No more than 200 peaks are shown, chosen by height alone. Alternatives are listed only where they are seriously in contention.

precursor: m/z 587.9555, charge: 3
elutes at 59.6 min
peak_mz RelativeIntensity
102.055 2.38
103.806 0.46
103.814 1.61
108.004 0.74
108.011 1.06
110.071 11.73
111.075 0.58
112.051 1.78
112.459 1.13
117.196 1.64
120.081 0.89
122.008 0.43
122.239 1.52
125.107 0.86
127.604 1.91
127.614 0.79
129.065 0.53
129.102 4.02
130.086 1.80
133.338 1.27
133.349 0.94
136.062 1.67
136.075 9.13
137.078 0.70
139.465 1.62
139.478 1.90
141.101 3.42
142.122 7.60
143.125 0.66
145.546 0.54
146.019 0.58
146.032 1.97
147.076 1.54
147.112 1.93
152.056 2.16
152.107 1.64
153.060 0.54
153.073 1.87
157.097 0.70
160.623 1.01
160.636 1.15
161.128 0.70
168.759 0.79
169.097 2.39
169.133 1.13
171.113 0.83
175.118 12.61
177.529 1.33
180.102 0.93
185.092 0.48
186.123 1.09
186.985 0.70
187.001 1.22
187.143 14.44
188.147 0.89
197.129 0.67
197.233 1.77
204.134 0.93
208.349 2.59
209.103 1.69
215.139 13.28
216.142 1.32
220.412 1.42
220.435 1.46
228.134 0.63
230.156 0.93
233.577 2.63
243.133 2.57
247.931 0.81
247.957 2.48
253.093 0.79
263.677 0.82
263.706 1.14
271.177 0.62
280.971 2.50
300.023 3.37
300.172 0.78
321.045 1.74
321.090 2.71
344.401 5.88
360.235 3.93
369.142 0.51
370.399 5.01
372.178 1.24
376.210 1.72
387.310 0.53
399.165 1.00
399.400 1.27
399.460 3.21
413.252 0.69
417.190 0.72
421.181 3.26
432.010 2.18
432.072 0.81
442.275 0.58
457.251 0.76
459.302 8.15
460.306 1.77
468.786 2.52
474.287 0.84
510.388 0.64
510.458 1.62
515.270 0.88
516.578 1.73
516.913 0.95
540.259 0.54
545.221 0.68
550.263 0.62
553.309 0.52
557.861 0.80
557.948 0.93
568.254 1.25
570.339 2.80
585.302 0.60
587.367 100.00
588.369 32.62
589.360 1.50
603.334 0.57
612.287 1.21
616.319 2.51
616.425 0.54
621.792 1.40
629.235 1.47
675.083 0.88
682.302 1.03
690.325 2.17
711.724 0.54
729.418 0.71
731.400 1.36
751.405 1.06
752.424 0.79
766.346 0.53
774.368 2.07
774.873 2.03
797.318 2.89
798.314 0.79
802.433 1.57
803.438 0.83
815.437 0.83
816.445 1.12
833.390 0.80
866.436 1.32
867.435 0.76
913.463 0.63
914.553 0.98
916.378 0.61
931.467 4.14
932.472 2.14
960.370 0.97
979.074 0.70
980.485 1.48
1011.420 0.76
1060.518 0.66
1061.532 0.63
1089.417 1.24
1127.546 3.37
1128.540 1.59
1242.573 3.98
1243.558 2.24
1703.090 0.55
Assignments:
175.118 y1
360.235 y3
459.302 y4
230.156 y4^2
751.405 y6
376.210 y6^2
866.436 y7
980.485 y8
1127.546 y9
1242.573 y10
621.792 y10^2
690.325 y11^2
774.368 y13^2
516.578 y13^3
550.263 y14^3
215.139 b2
442.275 y4-NH3
570.339 y5-H2O
197.129 b2-H2O
187.143 a2
421.181 int PAHD
568.254 int PAHDF
102.055 imm. E
110.071 imm. H
120.081 imm. F
136.075 imm. Y
111.075 imm. H+i
137.078 imm. Y+i
188.147 a2+i
216.142 b2+i
460.306 y4+i
516.913 y13^3+i
774.873 y13^2+i
867.435 y7+i
1128.540 y9+i
Peptide call: ITPAHDFNDYEVGKR - 0.99
Elemental formula: C78H116N22O25; Calculated mass: 1760.8482 Da; Mass error: -2.0 ppm; Explained intensity: 28%; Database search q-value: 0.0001; Protein match: Valine--tRNA ligase (valS, Q8XCB3); Position in protein: 278-292

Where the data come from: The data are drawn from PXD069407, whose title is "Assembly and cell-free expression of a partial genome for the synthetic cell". A multicistronic plasmid carrying several genes relevant to a synthetic cell, forming a partial minimal genome, was expressed in the recombinant PURE cell-free system. Recorded for this sample: material: cell-free expression reaction (PURE system); time: 16 h at 37 °C; extract: tryptic digest. Protease for the digest: trypsin. Tandem mass spectra were obtained on Q Exactive.